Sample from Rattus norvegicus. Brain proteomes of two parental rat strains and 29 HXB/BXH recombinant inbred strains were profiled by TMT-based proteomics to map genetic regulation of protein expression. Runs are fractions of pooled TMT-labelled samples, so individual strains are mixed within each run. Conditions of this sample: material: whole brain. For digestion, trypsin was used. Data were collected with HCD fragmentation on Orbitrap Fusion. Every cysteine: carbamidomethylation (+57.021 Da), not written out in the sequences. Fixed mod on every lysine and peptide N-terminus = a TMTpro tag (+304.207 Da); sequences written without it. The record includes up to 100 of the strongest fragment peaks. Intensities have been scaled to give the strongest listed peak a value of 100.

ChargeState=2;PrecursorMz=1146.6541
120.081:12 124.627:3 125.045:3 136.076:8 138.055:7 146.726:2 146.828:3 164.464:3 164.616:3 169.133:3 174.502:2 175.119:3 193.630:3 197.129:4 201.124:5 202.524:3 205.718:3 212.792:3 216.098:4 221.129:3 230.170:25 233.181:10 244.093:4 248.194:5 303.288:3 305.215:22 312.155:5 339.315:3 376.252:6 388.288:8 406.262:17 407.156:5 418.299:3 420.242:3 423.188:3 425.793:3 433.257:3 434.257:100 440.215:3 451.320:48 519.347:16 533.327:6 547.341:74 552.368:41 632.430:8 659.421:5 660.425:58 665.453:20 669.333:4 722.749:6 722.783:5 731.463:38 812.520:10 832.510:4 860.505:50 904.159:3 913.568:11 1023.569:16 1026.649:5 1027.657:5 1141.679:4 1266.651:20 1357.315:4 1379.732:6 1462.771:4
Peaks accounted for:
451.320 y1
552.368 y2
665.453 y3
812.520 y4
913.568 y5
1026.649 y6
1141.679 y7
434.257 b1
547.341 b2
660.425 b3
731.463 b4
860.505 b5
1023.569 b6
1266.651 b8
1379.732 b9
1462.771 b10-H2O
406.262 a1
519.347 a2
632.430 a3
832.510 a5
216.098 int(QD-CO)
244.093 int(QD)
407.156 int(YQD)
120.081 imm(F)
136.076 imm(Y)
305.215 whole tag
1027.657 y6 13C
Shortlist:
1. ELLAEYQDLTFLTK (confidence 0.99)
Modifications: only the fixed ones
Molecular formula: C94[13C]14H172N18[15N]4O31
Error: +1.2 ppm
Intensity explained: 78%
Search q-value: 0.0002
Taxon: Rattus norvegicus
Order not shown by the fragments: none